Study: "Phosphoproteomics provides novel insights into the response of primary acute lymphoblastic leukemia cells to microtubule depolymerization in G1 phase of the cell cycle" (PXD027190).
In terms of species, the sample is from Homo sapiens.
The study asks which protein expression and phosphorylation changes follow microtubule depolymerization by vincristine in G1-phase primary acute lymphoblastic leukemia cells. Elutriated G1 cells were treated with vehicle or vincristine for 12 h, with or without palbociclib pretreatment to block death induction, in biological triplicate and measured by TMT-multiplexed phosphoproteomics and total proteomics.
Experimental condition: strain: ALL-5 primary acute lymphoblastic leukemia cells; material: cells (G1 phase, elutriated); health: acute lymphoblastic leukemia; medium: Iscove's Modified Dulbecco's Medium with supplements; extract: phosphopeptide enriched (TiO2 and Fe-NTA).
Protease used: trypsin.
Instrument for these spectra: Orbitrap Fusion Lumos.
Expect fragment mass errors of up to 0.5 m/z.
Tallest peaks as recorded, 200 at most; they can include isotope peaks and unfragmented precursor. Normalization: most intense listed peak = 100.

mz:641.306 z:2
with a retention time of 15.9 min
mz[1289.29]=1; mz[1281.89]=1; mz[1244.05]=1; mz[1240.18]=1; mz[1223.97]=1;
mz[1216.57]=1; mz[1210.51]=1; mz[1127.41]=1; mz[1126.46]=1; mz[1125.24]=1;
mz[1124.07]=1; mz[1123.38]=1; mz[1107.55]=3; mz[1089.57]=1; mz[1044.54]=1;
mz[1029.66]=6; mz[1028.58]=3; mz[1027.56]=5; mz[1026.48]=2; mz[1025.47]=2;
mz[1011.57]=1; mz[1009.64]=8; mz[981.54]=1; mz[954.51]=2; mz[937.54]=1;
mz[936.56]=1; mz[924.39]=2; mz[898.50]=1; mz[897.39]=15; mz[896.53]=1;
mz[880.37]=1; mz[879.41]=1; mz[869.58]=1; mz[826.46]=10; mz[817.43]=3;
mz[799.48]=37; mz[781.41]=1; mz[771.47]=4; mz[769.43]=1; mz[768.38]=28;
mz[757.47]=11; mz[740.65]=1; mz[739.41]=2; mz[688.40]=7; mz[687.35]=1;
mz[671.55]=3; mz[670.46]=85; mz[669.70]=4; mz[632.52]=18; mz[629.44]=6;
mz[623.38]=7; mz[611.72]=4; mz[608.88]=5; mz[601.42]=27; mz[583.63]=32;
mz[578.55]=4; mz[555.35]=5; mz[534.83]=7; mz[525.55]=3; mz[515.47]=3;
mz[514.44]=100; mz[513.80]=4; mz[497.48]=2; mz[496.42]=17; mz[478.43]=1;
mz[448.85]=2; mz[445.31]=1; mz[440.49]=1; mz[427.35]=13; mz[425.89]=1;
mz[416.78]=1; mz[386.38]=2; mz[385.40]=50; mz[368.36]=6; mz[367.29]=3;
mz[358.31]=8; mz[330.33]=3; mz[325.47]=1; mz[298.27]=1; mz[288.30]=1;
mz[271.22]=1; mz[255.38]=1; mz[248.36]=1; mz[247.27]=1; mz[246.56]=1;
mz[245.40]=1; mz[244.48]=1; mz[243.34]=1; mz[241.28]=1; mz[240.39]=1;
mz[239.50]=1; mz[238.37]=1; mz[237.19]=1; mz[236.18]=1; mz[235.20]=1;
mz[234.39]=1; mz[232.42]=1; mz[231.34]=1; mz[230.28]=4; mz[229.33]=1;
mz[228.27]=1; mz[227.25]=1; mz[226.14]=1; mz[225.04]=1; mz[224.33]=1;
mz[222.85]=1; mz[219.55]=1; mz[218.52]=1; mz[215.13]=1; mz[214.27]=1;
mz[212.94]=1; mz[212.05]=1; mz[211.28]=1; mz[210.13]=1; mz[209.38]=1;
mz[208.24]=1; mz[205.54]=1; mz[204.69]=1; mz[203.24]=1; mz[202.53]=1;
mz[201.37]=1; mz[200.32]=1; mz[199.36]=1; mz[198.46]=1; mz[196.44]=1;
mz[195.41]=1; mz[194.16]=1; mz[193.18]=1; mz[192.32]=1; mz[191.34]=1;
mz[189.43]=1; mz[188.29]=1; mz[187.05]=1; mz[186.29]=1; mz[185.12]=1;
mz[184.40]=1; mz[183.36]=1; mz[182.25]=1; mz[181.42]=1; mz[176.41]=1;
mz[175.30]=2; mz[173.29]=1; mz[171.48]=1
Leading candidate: [TMT6plex]-QS[Phospho]QDEPLR
Reliability: secure, 99%
Theoretical neutral mass: 1280.5965 Da | Share of listed intensity explained: 73% | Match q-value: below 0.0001 | Order taken from the database: P6-L7
Peak labels: [(514.44, "y4"), (670.46, "b4-H3PO4"), (385.40, "y3"), (799.48, "b5-H3PO4"), (768.38, "b4"), (632.52, "precursor-H2O++"), (496.42, "y4-H2O"), (897.39, "b5"), (427.35, "b2-H3PO4"), (757.47, "y6"), (826.46, "y7-H3PO4"), (1009.64, "b7-H3PO4"), (358.31, "b1"), (629.44, "y5"), (368.36, "y3-NH3"), (555.35, "b3-H3PO4"), (330.33, "a1"), (367.29, "y3-H2O"), (1107.55, "b7"), (671.55, "b4-H3PO4 13C"), (515.47, "y4 13C"), (175.30, "y1"), (497.48, "y4-H2O 13C"), (386.38, "y3 13C"), (769.43, "b4 13C"), (898.50, "b5 13C")]